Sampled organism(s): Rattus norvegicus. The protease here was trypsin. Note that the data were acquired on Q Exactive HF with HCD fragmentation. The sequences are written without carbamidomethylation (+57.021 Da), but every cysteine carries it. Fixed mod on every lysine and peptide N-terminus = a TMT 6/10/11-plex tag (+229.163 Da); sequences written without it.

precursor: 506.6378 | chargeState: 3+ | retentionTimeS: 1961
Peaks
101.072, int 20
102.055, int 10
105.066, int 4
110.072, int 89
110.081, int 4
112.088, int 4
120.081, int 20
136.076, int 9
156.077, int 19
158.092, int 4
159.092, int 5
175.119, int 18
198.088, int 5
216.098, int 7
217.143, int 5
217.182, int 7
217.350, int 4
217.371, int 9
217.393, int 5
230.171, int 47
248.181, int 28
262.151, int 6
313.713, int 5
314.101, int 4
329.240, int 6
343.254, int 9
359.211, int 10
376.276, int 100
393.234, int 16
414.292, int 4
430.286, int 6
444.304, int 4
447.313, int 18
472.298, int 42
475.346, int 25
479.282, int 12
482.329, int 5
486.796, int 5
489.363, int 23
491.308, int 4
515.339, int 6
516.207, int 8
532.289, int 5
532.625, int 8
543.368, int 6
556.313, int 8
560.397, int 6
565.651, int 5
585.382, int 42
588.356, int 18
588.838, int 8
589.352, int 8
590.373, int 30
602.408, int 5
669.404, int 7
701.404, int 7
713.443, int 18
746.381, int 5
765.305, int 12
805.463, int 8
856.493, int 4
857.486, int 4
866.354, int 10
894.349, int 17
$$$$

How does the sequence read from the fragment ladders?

The precursor, m/z 506.6378 with charge state 3+, has neutral mass 1516.892 Da.

y ions, from the C-terminus, starting at water plus a proton (19.018):
y1 376.276: +357.258 = K(+229.16)
y2 475.346: +99.070 = V
y3 590.373: +115.027 = D
y5 805.463: +215.090 = a gap that fits N + T, or Q + S (order open)
Remainder from the last y ion to MH+: 712.44 = a stretch of undetermined residues

b series, read from the N-terminus, beginning at a proton (1.007):
b1 359.211: +358.204 = E with the terminal +229.16
b2 472.298: +113.087 = L/I
b3 585.382: +113.084 = L/I
b4 713.443: +128.061 = Q

What the steps support is ELLQ[gap 215.090]DVK; they leave the rest open. L is written for L/I.

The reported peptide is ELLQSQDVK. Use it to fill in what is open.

The gap of 215.090 is SQ, calculated 215.091.
Peptide mass: 1516.887 Da (calculated).

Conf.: very strong, 99%
Fragment assignments: 376.276 y(1) | 475.346 y(2) | 590.373 y(3) | 805.463 y(5) | 359.211 b(1) | 472.298 b(2) | 585.382 b(3) | 713.443 b(4) | 701.404 y(4)-NH3 | 444.304 a(2) | 101.072 imm Q | 102.055 imm E | 230.171 intact tag